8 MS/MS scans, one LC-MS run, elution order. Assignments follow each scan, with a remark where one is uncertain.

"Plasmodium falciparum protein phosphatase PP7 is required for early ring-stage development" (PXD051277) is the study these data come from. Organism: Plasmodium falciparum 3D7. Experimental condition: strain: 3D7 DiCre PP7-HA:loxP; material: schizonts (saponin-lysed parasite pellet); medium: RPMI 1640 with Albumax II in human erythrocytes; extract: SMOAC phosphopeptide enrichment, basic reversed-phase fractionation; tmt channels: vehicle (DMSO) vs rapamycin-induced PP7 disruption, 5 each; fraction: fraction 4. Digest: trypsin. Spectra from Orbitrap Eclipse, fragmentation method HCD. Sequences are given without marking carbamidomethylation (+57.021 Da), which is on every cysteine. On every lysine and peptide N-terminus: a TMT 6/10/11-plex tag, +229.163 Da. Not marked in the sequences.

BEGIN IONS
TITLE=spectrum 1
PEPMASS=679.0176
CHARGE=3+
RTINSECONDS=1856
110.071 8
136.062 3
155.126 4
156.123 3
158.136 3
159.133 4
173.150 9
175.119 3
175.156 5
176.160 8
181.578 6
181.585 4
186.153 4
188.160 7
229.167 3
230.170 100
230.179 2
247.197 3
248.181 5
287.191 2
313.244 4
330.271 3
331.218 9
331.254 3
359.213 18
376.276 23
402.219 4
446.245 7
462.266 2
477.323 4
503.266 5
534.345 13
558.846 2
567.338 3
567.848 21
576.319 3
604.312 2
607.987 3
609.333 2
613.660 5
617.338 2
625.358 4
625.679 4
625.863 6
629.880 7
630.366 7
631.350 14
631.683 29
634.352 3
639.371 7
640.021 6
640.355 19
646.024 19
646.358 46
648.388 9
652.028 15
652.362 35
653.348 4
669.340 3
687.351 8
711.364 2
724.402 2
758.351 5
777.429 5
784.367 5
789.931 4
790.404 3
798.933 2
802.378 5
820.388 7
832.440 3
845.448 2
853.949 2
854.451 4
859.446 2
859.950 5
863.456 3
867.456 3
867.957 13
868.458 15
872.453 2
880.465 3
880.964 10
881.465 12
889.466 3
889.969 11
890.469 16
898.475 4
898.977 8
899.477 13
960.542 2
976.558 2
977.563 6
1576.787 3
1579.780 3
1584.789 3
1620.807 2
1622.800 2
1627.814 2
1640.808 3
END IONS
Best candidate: ESGTT(ph)DKENGTK selected as M+1 - 0.90; or ESGT(ph)TDKENGTK selected as M+1 - 0.05
Localization is not certain.
Modified residues: phosphorylation on T5
Peak identities for the first candidate:
230.170 intact tag
646.358 precursor-H3PO4 3+ isotope
376.276 y1
567.848 y6 2+
646.024 precursor-H3PO4 3+
359.213 b1
534.345 y3
648.388 y4
331.218 a1
687.351 b5-H3PO4
446.245 b2
625.863 y7 2+ isotope
802.378 b6-H3PO4
503.266 b3
777.429 y5
477.323 y2
625.358 y7 2+
576.319 a4
558.846 y6-H2O 2+
604.312 b4

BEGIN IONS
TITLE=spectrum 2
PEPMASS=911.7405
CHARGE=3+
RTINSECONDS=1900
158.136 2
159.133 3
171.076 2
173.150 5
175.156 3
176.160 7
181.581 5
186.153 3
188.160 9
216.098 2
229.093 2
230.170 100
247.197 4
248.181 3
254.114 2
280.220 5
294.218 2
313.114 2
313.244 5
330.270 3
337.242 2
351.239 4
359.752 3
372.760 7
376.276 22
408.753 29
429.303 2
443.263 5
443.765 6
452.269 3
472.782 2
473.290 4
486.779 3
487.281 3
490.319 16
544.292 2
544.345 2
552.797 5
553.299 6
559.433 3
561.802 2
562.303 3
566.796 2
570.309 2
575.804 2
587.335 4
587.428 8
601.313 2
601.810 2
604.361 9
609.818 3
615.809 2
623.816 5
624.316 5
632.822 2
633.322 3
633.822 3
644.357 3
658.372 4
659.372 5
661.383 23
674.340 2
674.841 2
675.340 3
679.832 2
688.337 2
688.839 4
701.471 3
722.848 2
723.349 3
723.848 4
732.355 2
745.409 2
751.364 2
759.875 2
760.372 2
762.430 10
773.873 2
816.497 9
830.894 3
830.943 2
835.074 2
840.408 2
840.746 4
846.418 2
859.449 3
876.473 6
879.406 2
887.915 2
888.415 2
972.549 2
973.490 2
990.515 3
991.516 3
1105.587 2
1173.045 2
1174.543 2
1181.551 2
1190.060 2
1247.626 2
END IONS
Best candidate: KNDS(ph)SCNES(ph)TNNTGNNK selected as M+2 - 0.50; or KNDSS(ph)CNES(ph)TNNTGNNK selected as M+2 - 0.20; or KNDS(ph)SCNEST(ph)NNTGNNK selected as M+2 - 0.20; or KNDSS(ph)CNEST(ph)NNTGNNK selected as M+2 - 0.05
Localization is not certain.
Peak identities for the first candidate:
230.170 intact tag
408.753 b3 2+
661.383 y4
376.276 y1
490.319 y2
762.430 y5
816.497 b3
604.361 y3
587.428 b1
443.765 b4-H3PO4 2+ isotope
876.473 y6
624.316 b7-H3PO4 2+ isotope
443.263 b4-H3PO4 2+
623.816 b7-H3PO4 2+
587.335 y3-NH3
351.239 b2 2+
688.839 b8-H3PO4 2+ isotope
473.290 y2-NH3
859.449 y6-NH3
991.516 y7 isotope
701.471 b2
487.281 b5-H3PO4 2+ isotope
990.515 y7
559.433 a1
486.779 b5-H3PO4 2+
644.357 y4-NH3
566.796 b6-H3PO4 2+
688.337 b8-H3PO4 2+
973.490 y7-NH3
294.218 b1 2+
972.549 b5-H3PO4
745.409 y5-NH3

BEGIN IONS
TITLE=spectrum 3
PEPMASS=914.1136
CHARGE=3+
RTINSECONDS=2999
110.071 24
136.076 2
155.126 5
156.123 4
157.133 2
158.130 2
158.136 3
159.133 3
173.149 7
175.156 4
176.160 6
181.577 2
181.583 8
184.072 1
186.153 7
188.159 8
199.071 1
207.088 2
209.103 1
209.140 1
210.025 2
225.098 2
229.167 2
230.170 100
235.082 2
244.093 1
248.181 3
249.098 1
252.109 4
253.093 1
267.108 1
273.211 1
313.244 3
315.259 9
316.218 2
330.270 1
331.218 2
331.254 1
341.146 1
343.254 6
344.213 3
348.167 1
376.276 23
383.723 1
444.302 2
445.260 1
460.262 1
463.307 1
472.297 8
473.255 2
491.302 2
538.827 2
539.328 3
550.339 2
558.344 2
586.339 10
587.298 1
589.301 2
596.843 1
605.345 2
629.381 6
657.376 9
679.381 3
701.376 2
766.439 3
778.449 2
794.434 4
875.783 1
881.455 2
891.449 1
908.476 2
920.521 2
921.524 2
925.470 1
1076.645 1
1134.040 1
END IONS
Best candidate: IENAHNLS(ph)DEDDNKNDK selected as M+2 - 0.99
Modified residues: phosphorylation on S8
Peak identities:
230.170 intact tag
110.071 Imm-H
376.276 y1
586.339 b3
657.376 b4
315.259 a1
472.297 b2
343.254 b1
629.381 a4
794.434 b5
539.328 y5 2+ isotope
766.439 a5
538.827 y5 2+
558.344 a3
444.302 a2
908.476 b6
491.302 y2
605.345 y3
701.376 int(DNKN)
1076.645 y5
891.449 b6-NH3

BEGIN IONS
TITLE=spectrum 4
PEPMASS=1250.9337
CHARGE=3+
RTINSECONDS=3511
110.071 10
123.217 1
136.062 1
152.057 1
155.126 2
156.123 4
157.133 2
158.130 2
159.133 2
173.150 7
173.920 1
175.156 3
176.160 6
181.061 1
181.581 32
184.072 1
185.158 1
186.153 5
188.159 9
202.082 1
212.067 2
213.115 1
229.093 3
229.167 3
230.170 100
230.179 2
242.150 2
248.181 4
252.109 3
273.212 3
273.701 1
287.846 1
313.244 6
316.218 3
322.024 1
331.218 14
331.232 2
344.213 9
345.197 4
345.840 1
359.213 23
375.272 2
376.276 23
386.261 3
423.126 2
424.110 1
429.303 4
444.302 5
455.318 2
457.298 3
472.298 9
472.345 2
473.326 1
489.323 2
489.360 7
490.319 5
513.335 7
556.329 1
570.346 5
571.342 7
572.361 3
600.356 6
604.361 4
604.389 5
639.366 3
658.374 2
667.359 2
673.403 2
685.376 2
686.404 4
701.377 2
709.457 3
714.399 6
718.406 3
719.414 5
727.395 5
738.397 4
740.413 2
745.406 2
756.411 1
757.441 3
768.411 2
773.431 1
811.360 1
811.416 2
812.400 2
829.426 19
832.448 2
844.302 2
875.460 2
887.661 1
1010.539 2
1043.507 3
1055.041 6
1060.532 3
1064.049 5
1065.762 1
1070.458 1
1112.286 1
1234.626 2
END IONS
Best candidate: EIQNDPKDS(ph)ELEKNS(ph)DNNNNNNK selected as M+1 - 0.98
Modified residues: phosphorylation on S9 and phosphorylation on S15
Peak identities:
230.170 intact tag
376.276 y1
359.213 b1
829.426 b5
331.218 a1
472.298 b2
714.399 b4
600.356 b3
490.319 y2
444.302 a2
570.346 int(DPK)
719.414 y4 isotope
604.361 y3
686.404 a4
1060.532 y7
1043.507 y7-NH3
718.406 y4
572.361 a3
832.448 y5
812.400 b5-NH3
811.416 b5-H2O
685.376 int(DPKD)
701.377 y4-NH3

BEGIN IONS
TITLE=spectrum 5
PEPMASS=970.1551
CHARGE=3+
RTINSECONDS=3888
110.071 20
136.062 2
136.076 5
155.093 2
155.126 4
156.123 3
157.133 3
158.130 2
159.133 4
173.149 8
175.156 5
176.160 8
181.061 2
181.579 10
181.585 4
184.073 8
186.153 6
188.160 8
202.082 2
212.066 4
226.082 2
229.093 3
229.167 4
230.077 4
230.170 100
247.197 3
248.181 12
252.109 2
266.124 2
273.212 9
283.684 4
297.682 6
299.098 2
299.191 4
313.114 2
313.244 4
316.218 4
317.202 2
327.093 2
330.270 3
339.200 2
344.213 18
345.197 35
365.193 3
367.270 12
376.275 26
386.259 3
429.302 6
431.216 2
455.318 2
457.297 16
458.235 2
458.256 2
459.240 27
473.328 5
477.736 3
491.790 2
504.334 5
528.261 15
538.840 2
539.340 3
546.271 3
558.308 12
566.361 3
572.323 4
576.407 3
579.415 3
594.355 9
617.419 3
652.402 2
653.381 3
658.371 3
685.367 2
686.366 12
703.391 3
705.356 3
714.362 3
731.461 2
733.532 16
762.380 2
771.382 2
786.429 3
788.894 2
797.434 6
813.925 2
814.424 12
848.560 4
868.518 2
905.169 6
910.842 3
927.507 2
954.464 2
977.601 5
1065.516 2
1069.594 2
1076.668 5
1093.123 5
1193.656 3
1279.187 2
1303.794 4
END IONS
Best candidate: N(deam)NS(ph)PKS(ph)ENDNIVEDKK - 0.60; or NN(deam)S(ph)PKS(ph)ENDNIVEDKK - 0.25
Peak identities for the first candidate:
230.170 intact tag
345.197 b1
459.240 b2
376.275 y1
733.532 y2
528.261 b3-H3PO4
367.270 y2 2+
977.601 y4
1076.668 y5
1093.123 y13-H3PO4 2+
848.560 y3
1303.794 y7
317.202 a1
538.840 y5 2+
491.790 b5-H3PO4 2+
652.402 y7 2+

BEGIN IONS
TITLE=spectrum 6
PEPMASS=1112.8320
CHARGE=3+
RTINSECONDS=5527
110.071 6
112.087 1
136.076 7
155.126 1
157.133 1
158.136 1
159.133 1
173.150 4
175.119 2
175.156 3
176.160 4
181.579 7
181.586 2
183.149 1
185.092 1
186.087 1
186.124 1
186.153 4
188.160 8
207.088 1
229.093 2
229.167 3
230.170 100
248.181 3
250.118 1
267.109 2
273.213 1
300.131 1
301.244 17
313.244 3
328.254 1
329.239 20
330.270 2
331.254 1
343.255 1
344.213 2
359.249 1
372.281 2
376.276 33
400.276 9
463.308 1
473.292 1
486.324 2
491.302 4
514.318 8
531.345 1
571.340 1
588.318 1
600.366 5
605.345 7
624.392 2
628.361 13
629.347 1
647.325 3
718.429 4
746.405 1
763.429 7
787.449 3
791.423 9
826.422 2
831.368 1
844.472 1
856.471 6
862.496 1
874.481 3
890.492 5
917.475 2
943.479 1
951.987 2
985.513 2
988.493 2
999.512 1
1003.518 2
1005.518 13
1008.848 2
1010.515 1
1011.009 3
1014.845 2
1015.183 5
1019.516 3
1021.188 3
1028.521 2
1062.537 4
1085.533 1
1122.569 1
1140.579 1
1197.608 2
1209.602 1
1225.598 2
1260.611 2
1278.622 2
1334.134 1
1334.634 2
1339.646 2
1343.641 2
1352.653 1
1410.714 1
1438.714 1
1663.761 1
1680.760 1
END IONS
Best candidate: VANNYVDGYNVGRIS(ph)S(ph)HESS(ph)INDK - 0.70; or VANNYVDGYNVGRIS(ph)S(ph)HES(ph)SINDK - 0.25
Localization is not certain.
Peak identities for the first candidate:
230.170 intact tag
376.276 y1
329.239 b1
301.244 a1
1005.518 b7
628.361 b4
791.423 b5
400.276 b2
514.318 b3
136.076 Imm-Y
763.429 a5
605.345 y3
110.071 Imm-H
600.366 a4
890.492 b6
1062.537 b8
718.429 y4
491.302 y2
874.481 y6-H3PO4
787.449 y5-H3PO4
988.493 b7-NH3
372.281 a2
1003.518 y7-H3PO4
1339.646 b10
826.422 b13 2+
486.324 a3
229.093 int(NN)
917.475 b15-H3PO4 2+
1225.598 b9
267.109 int(HE)
1197.608 a9
186.087 int(AN)
588.318 y3-NH3
862.496 a6
112.087 Imm-R-NH3
359.249 y1-NH3
1140.579 y8-H3PO4
473.292 y2-H2O
300.131 int(ANN)
1410.714 a11
1438.714 b11

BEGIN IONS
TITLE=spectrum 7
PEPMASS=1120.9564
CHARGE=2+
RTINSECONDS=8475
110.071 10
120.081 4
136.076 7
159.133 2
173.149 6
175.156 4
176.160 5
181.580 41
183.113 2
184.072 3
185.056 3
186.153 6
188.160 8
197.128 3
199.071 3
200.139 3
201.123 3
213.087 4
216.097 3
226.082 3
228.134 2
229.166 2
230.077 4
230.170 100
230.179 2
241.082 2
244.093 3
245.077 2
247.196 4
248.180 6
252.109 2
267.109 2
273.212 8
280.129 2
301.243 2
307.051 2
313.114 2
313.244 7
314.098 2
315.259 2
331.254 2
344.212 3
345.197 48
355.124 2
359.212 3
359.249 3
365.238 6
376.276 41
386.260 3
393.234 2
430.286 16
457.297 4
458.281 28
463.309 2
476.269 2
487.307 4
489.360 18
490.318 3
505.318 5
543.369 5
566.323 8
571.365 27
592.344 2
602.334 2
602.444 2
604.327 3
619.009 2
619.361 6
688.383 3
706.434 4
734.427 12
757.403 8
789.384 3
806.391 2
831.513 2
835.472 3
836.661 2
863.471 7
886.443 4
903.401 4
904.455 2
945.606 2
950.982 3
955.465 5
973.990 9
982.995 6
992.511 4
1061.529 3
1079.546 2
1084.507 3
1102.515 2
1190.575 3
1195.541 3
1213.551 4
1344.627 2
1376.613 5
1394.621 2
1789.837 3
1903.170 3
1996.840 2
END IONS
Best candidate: DILYEES(ph)ES(ph)S(ph)NEK - 0.90
Modified residues: phosphorylation on S7, phosphorylation on S9 and phosphorylation on S10
Error: +0.0 ppm
Peak identities:
230.170 intact tag
345.197 b1
376.276 y1
458.281 b2
571.365 b3
430.286 a2
734.427 b4
136.076 Imm-Y
863.471 b5
619.361 y3
505.318 y2
543.369 a3
992.511 b6
487.307 y2-H2O
706.434 a4
1190.575 b8-H3PO4
688.383 y4-H3PO4
1061.529 b7-H3PO4
359.249 y1-NH3
835.472 a5
602.334 y3-NH3

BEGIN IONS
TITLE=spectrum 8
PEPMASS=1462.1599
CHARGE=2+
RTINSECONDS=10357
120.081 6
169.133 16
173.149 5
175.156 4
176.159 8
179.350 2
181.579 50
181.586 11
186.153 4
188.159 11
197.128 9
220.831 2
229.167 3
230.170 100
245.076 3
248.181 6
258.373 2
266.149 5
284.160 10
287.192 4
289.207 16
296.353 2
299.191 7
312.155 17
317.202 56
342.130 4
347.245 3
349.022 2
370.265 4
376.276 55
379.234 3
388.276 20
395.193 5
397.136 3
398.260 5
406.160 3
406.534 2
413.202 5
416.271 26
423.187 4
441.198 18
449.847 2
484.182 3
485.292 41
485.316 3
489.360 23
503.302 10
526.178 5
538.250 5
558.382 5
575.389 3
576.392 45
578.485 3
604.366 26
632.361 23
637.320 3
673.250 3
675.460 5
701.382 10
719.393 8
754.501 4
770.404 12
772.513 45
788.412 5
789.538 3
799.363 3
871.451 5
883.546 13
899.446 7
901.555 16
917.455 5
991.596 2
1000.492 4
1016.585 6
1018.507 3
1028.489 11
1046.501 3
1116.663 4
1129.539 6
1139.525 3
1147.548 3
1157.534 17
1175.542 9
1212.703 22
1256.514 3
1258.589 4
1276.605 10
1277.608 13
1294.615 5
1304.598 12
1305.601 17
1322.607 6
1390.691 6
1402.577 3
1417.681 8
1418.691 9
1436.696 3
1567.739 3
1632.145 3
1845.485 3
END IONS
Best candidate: unassigned